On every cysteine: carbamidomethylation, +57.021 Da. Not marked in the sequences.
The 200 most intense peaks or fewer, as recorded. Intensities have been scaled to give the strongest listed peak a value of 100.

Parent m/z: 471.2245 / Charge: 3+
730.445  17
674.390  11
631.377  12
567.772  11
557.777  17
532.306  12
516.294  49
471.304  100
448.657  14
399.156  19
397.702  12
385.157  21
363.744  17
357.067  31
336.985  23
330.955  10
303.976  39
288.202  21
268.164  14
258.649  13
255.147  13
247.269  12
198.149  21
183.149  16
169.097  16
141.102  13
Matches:
  DEHFMHVPFPR	low, 60%
Neutral mass: 1410.652 Da
What each peak is:
m/z 255.147: y(2)-NH3
m/z 258.649: y(4)^2
m/z 399.156: b(6)^2
m/z 516.294: y(4)

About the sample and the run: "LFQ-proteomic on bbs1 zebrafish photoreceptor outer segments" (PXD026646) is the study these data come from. Species of origin: Danio rerio. Experimental condition: material: photoreceptor outer segments (retina); genotype: wild type sibling; time: adult, 5 months; extract: sucrose gradient enriched outer segments. Cleavage enzyme: trypsin. The spectra come from Q Exactive HF, and fragmentation was by HCD.